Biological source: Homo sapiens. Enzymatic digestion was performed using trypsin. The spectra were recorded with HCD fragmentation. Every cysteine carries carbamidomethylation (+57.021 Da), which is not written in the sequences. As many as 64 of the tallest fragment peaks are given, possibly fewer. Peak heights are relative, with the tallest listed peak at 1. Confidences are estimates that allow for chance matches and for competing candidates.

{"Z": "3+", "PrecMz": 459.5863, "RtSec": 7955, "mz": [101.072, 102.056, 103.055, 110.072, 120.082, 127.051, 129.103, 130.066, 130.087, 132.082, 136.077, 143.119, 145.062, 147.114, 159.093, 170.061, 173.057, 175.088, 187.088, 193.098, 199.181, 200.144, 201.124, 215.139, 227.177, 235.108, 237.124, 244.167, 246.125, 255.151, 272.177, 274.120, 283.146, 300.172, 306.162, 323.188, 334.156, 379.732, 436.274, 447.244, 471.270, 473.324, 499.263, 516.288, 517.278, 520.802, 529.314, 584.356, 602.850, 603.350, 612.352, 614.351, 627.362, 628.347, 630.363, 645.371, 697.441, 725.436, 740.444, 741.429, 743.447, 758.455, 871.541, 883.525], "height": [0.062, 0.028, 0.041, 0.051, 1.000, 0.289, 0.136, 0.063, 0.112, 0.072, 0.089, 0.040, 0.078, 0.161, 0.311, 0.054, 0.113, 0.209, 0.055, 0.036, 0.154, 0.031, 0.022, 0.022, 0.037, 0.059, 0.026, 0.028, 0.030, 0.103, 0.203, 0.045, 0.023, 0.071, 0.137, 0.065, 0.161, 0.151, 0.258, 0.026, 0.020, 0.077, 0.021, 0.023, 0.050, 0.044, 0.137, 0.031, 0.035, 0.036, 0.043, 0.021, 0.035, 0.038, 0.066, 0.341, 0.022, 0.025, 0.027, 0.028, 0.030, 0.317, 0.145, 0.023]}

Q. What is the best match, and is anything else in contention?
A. GDFWLLGDRGIK (almost certain)

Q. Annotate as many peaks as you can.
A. 120.082 (immonium F) | 645.371 (y_6+) | 758.455 (y_7+) | 159.093 (immonium W) | 436.274 (y_8++) | 272.177 (int. WL-CO) | 334.156 (int. FW) | 147.114 (y_1+) | 199.181 (int. LL-CO) | 379.732 (y_7++) | 871.541 (y_8+) | 306.162 (int. FW-CO) | 529.314 (y_9++) | 129.103 (y_1-H2O+) | 173.057 (b_2+) | 130.087 (y_1-NH3+) | 145.062 (a_2+) | 473.324 (y_4+) | 300.172 (int. WL) | 323.188 (y_6++) | 520.802 (y_9-NH3++) | 628.347 (y_6-NH3+) | 227.177 (int. LL) | 603.350 (y_10++ 13C) | 602.850 (y_10++) | 627.362 (y_6-H2O+) | 741.429 (y_7-NH3+) | 740.444 (y_7-H2O+) | 447.244 (int. FWL)

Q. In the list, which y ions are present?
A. y1, y4, y6, y7, y8, y9 and y10.